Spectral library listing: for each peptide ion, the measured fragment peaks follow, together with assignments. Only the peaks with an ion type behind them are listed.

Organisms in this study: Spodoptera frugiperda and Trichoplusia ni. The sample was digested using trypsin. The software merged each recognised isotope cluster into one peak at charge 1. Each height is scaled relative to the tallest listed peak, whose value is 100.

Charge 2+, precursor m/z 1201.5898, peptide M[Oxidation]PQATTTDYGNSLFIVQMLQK
120.081	34	immonium F
129.102	30	y1-H2O+
136.076	24	immonium Y
147.113	25	y1+
181.097	53	b2-CH4SO+
200.103	25	int QA
226.119	57	int PQ
228.134	31	int VQ
242.150	28	int LQ
245.096	67	b2+
257.160	45	y2-H2O+
258.145	71	y2-NH3+
275.171	53	y2+
297.155	52	int PQA
309.155	71	b3-CH4SO+
335.133	24	int YGN
355.142	37	b3-H2O+
373.154	90	b3+
380.193	83	b4-CH4SO+
388.255	71	y3+
444.191	65	b4+
481.240	38	b5-CH4SO+
519.297	72	y4+
630.330	56	y5-NH3+
647.360	78	y5+
746.424	100	y6+
859.508	50	y7+
1006.577	44	y8+
1265.506	68	b12-H2O+
1283.519	46	b12+
1378.592	38	b13-H2O+
1540.816	44	y13+
Match confidence: almost certain